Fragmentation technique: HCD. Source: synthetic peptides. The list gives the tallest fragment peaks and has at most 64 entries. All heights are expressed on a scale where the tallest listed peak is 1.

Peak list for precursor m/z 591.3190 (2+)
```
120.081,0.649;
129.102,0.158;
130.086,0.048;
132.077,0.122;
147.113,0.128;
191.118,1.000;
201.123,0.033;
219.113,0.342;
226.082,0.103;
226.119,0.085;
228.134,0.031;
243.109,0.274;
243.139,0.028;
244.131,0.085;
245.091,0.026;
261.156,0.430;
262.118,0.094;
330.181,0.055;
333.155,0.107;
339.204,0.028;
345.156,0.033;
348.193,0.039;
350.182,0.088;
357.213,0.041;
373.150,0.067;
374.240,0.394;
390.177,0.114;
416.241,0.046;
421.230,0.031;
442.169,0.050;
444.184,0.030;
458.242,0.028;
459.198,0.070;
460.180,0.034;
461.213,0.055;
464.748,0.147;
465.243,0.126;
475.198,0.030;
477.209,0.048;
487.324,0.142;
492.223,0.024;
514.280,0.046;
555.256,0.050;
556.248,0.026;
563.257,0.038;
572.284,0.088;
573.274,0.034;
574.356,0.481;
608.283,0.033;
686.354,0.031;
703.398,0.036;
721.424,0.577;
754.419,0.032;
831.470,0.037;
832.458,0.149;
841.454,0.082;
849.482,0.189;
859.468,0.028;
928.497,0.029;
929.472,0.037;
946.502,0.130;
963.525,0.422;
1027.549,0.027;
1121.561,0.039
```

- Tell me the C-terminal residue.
  K, that is, lysine.

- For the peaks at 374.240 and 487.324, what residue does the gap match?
  The interval measures 113.084 and matches leucine or isoleucine (L/I), residue mass 113.084.

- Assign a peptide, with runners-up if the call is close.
  AFNQFSILNK - very strong, 99%

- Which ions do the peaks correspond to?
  [(191.118, "a2"), (120.081, "Imm-F"), (721.424, "y6"), (574.356, "y5"), (261.156, "y2"), (963.525, "y8"), (374.240, "y3"), (219.113, "b2"), (243.109, "int NQ"), (849.482, "y7"), (129.102, "y1-H2O"), (832.458, "y7-NH3"), (487.324, "y4"), (946.502, "y8-NH3"), (147.113, "y1"), (390.177, "int FNQ"), (333.155, "b3"), (262.118, "int FN"), (244.131, "y2-NH3"), (330.181, "int FSI-H2O"), (461.213, "b4"), (477.209, "int NQFS"), (130.086, "y1-NH3"), (416.241, "y7-H2O++"), (357.213, "y3-NH3"), (348.193, "int FSI"), (831.470, "y7-H2O"), (608.283, "b5"), (201.123, "int SI"), (228.134, "int LN"), (444.184, "b4-NH3")]

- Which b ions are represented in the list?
  b2, b3, b4 and b5.

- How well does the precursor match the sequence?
  The expected m/z is 591.3193, making the error -0.5 ppm.

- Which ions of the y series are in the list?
  y1, y2, y3, y4, y5, y6, y7 and y8.

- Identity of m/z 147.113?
  Assignment for m/z 147.113: y1, i.e. the last residue (K), charge 1+.